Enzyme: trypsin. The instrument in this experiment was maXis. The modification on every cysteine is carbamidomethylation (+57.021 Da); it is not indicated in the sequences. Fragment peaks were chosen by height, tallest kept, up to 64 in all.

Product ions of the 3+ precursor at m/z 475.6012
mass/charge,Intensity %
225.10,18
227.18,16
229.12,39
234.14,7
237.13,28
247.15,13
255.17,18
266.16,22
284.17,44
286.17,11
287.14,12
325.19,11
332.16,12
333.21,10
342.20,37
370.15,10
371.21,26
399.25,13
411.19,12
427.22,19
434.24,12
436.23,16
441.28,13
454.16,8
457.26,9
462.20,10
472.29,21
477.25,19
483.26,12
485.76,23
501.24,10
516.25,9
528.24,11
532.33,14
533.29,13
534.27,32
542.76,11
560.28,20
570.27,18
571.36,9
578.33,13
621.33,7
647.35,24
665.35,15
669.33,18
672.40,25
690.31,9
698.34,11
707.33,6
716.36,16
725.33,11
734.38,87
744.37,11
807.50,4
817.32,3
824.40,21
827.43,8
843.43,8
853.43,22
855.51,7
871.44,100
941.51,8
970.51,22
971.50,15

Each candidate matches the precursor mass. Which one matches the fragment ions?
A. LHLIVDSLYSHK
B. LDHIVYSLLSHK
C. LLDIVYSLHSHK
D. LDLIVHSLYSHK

D, which is LDLIVHSLYSHK. Matched b and y ions stand at 5 for A, 5 for B, 8 for C and 11 for D.

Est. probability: 99%
Identified fragments: y7 = 871.44, y6 = 734.38, y2 = 284.17, b2 = 229.12, b3 = 342.20, y4 = 534.27, int VH = 237.13, y3 = 371.21, y5 = 647.35, y8^2 = 485.76, y2-H2O = 266.16, y7-H2O = 853.43, y8 = 970.51, y8-NH3^2 = 477.25, y7-H2O^2 = 427.22, int HS = 225.10, int LI = 227.18, y6-H2O = 716.36, y7^2 = 436.23, y9-H2O^2 = 533.29, y4-H2O = 516.25